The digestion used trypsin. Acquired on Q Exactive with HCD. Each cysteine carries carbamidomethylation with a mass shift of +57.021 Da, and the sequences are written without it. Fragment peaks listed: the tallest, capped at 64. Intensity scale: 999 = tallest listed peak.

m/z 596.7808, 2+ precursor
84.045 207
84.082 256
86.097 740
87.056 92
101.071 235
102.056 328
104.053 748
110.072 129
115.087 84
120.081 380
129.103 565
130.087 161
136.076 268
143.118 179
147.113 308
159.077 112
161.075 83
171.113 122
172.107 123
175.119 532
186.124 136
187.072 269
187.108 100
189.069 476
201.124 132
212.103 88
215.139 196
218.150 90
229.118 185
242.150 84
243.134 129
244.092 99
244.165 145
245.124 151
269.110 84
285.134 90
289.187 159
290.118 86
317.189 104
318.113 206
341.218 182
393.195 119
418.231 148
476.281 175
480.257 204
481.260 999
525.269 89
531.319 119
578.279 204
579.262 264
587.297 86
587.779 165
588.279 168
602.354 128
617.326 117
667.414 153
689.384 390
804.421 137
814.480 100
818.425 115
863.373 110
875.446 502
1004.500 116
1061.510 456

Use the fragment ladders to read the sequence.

Converting the precursor at m/z 596.7808 (2+) to neutral mass gives 1191.547 Da.

y ladder, read from the C-terminal end, beginning with water plus a proton (19.018):
y1 147.113: +128.095 = K
y2 218.150: +71.037 = A
y3 289.187: +71.037 = A
y4 418.231: +129.044 = E
y5 531.319: +113.088 = L/I
y6 602.354: +71.035 = A
y7 689.384: +87.030 = S
y8 818.425: +129.041 = E
y9 875.446: +57.021 = G
y10 1004.500: +129.054 = E
y11 1061.510: +57.010 = G
Intact peptide (MH+) less the final y ion: 131.04 = M

b fragments, read from the N-terminus, starting with one proton (1.007):
b2 189.069: +188.062 = a gap that could be G + M, or S + T
b3 318.113: +129.044 = E

The match is the peptide MGEGESALEAAK. Its calculated mass is 1191.544 Da. The mass differences alone cannot distinguish L from I.

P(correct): 0.99
Identified fragments: 84.045 imm E-H2O, 84.082 imm K-NH3, 86.097 imm L/I, 102.056 imm E, 104.053 imm M, 129.103 y1-H2O, 130.087 y1-NH3, 147.113 y1, 161.075 a2, 189.069 b2, 201.124 y2-NH3, 218.150 y2, 244.092 internal GEG, 289.187 y3, 290.118 a3, 318.113 b3, 418.231 y4, 531.319 y5, 587.779 parent-H2O(2+), 588.279 parent-H2O(2+) M+1, 602.354 y6, 689.384 y7, 818.425 y8, 875.446 y9, 1004.500 y10, 1061.510 y11